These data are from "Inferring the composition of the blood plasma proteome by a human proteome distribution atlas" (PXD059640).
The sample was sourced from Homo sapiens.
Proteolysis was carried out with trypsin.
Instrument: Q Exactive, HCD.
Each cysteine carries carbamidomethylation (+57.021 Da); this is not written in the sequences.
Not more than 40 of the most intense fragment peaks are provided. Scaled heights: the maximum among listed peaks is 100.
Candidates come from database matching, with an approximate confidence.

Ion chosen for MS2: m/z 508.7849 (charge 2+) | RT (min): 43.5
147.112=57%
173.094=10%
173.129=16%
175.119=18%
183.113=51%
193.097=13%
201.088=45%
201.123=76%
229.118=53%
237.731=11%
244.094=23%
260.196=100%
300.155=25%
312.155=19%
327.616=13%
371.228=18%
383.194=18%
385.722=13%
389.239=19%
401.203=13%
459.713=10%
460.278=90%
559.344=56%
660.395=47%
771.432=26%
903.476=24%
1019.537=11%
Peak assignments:
147.112  y1
260.196  y2
389.239  y3
460.278  y4
559.344  y5
660.395  y6
903.476  y8
229.118  b2
371.228  y3-H2O
385.722  y7-H2O²⁺
201.123  a2
173.094  int AE-CO
201.088  int AE
244.094  int DQ
300.155  int VAE
401.203  int TVAE
Possible peptides:
- LDQTVAELK, 99%
Modifications: none | Theoretical neutral mass: 1015.5550 Da | Cleavages seen: 8 of 8 | Protein: Tubulin-specific chaperone cofactor E-like protein (TBCEL, Q5QJ74) | Organism: Homo sapiens | Neutral mass: 1015.555 Da